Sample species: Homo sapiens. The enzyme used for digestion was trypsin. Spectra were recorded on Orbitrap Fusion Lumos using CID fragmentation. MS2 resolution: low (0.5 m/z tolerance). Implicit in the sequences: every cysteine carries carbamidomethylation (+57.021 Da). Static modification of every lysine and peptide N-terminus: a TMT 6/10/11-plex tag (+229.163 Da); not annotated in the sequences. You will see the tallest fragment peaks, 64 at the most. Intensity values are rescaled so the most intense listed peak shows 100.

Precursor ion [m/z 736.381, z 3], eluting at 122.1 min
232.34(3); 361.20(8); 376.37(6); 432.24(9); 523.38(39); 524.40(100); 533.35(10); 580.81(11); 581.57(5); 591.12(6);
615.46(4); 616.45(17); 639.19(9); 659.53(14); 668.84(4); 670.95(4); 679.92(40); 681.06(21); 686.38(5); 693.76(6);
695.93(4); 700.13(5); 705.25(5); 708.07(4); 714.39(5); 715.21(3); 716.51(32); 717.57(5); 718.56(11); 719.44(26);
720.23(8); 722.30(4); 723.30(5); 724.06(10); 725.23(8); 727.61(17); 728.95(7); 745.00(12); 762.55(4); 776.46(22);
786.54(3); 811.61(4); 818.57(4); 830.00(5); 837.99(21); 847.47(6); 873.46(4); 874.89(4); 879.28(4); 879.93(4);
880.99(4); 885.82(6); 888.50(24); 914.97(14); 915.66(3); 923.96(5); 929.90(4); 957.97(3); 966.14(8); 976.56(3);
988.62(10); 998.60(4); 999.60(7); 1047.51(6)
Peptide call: STQIPQYLAEAGWTAEGR 0.99
Modifications: only the fixed ones
Chemical formula: C95[13C]4H152N25[15N]O31
Calculated mass: 2206.1221 Da
Share of listed intensity explained: 51%
Cleavages seen: 11 of 17
Organism: Homo sapiens
Order taken from the database: S1-I4, P5-Y7, G17-R18
Fragment annotation: 232.34 (y(2)); 361.20 (y(3)); 432.24 (y(4)); 533.35 (y(5)); 719.44 (y(6)); 776.46 (y(7)); 847.47 (y(8)); 976.56 (y(9)); 1047.51 (y(10)); 524.40 (y(10)^2); 580.81 (y(11)^2); 659.53 (b(4)); 616.45 (b(9)^2); 716.51 (b(11)^2); 745.00 (b(12)^2); 837.99 (b(13)^2); 888.50 (b(14)^2); 988.62 (b(16)^2); 914.97 (b(15)-H2O^2)